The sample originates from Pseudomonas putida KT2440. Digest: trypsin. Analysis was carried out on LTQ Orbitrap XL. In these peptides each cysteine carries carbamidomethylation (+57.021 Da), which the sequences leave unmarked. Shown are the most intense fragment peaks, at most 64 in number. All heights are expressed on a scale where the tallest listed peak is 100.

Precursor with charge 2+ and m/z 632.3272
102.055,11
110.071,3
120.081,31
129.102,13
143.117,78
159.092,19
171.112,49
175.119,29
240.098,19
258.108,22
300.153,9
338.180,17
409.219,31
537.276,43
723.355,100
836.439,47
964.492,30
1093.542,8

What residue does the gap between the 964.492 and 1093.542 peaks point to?
Between the peaks lies a gap of 129.050, matching glutamate (E), for which the residue mass is 129.043.

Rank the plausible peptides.
  GLEQLWQAYR (0.99)

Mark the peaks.
- 723.36: y5
- 143.12: a2
- 171.11: b2
- 836.44: y6
- 537.28: y4
- 409.22: y3
- 964.49: y7
- 175.12: y1
- 258.11: int. EQ
- 240.10: int. EQ-H2O
- 159.09: imm. W
- 338.18: y2
- 102.06: imm. E
- 300.15: b3
- 1093.54: y8

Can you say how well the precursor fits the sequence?
The theoretical m/z is 632.3277, which gives an error of -0.7 ppm.

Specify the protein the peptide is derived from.
Glutathione peroxidase (gpx, Q88LQ5), residues 45 to 54.

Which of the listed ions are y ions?
y1, y2, y3, y4, y5, y6, y7 and y8.